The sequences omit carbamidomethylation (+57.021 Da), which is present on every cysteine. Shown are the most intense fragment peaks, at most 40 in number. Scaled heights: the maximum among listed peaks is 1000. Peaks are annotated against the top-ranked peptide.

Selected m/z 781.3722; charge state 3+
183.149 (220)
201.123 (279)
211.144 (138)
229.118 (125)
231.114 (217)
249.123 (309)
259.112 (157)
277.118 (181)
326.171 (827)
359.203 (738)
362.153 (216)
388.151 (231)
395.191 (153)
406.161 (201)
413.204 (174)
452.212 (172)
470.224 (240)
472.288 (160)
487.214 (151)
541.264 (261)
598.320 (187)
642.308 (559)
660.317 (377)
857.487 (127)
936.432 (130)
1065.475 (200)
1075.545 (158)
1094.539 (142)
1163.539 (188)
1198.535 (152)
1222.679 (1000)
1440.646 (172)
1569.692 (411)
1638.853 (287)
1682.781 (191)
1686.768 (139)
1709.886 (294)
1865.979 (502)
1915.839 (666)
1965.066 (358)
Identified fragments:
int PLD	326.171
y_7-H2O	642.308
b_13	1569.692
y_7	660.317
a_2	249.123
int PLDSGA	541.264
int PLDSG	470.224
b_3-H2O	388.151
b_3	406.161
b_14	1682.781
b_2	277.118
int PLDS	413.204
b_12	1440.646
b_2-H2O	259.112
b_10	1198.535
b_4-H2O	487.214
Peptide: EFEVGEDKYTIEEIPLDSGAT, 0.90
Mods: none | Chemical formula: C103H156N22O40 | Calculated mass: 2341.0849 Da | Precursor neutral mass: 2341.095 Da | Specificity: one end was not made by the enzyme

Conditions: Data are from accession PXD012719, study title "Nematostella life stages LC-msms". Origin (species): Nematostella vectensis. The protein sample was treated with trypsin for digestion. Acquisition instrument: Q Exactive. Fragments with a clear isotope pattern were recalculated as singly charged ions.